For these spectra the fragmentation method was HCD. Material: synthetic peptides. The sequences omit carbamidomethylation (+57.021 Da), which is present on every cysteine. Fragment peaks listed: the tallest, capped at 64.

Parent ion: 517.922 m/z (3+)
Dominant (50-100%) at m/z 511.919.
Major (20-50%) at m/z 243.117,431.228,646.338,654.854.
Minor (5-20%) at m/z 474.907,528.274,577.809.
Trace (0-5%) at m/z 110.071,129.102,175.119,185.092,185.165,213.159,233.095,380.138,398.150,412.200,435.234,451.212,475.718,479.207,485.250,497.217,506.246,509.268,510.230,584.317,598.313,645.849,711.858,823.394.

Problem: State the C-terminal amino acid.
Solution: The residue is arginine (R).

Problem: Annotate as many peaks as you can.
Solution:
mz,ion
110.071,imm(H)
175.119,y1+
233.095,a2+
380.138,b3-H2O+
398.150,b3+
431.228,y9+++
435.234,y6++
474.907,y10+++
475.718,b7-H2O++
479.207,b4-H2O+
485.250,y3+
497.217,b4+
511.919,parent-H2O+++
528.274,y7++
577.809,y8++
584.317,y4+
646.338,y9++
711.858,y10++

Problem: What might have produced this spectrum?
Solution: EMHVWREVFYR (almost certain, 99%)